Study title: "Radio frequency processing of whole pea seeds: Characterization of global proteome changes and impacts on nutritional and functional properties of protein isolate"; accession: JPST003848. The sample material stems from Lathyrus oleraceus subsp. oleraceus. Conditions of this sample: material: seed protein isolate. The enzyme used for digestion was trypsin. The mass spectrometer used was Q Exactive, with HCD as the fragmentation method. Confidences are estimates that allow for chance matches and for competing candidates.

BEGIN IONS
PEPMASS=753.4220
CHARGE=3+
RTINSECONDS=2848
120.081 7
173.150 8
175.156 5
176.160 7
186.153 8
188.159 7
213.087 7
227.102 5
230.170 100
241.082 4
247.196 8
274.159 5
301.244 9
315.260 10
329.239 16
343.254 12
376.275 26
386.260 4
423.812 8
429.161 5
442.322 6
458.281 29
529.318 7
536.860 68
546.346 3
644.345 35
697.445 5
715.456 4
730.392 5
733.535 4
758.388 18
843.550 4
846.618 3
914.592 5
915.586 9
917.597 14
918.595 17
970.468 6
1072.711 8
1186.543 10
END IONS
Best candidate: [+229.1629]-LDADNPDTDPELK[+229.1629]K[+229.1629]
Match probability: 99%
Other contenders: none in contention
Modifications: a TMT 6/10/11-plex tag on the N-terminus, a TMT 6/10/11-plex tag on K13 and a TMT 6/10/11-plex tag on K14
Chemical formula: C90[13C]12H167N20[15N]3O33
Precursor mass error: +1.4 ppm
Share of listed intensity explained: 72%
Backbone bonds with an ion: 10 of 13
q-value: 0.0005
Protein: Acireductone dioxygenase (KIW84_065540, A0A9D4WFT0)
Position in protein: 50-63
Taxon: Pisum sativum
Stretches of unproven order: P6-D7, T8-D9, P10-E11
Annotated peaks:
213.087,int. PD
227.102,int. PE
230.170,whole tag
315.260,a1
343.254,b1
376.275,y1
423.812,y3(2+)
429.161,int. PDTD
458.281,b2
529.318,b3
536.860,y5(2+)
644.345,b4
697.445,int. PELK[+229.1629]
730.392,a5
733.535,y2
758.388,b5
846.618,y3
970.468,b7
1072.711,y5
1186.543,b9